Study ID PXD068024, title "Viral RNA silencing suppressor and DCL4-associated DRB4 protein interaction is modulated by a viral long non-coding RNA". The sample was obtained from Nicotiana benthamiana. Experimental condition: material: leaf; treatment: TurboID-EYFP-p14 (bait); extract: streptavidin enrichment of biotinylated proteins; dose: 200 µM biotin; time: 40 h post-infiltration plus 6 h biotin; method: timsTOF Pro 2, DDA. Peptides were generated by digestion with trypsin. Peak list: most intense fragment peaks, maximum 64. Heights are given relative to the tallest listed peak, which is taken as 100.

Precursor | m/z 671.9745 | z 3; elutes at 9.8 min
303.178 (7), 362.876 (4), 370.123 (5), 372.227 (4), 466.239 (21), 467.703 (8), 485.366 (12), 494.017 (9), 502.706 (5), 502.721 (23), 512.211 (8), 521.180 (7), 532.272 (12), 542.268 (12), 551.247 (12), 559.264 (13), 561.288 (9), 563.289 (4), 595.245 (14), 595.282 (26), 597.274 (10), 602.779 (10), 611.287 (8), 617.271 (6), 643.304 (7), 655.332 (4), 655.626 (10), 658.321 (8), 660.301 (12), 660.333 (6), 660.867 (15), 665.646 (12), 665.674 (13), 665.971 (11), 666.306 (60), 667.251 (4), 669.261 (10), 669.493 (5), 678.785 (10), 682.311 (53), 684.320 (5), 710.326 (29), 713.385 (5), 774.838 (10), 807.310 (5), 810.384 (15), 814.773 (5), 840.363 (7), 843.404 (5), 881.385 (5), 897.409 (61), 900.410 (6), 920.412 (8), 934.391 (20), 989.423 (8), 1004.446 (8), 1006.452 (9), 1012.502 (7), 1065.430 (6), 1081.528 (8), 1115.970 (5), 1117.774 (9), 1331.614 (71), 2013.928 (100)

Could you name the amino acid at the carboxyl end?
The residue is arginine (R).

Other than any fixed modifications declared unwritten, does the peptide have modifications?
Yes, the peptide carries oxidation on M2.

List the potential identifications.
{"KM(+15.99)PSSEQEALSQSEYQR": 0.99}

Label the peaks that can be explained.
303.178 (y2), 466.239 (y3), 595.282 (y4), 682.311 (y5), 810.384 (y6), 897.409 (y7), 1081.528 (y9), 1004.446 (b9), 502.721 (b9²⁺), 559.264 (b10²⁺), 602.779 (b11²⁺), 710.326 (b13²⁺), 774.838 (b14²⁺), 920.412 (b16²⁺), 532.272 (y9-H2O²⁺), 597.274 (y10-NH3²⁺), 665.971 (precursor-H2O³⁺), 666.306 (precursor-NH3³⁺), 2013.928 (precursor)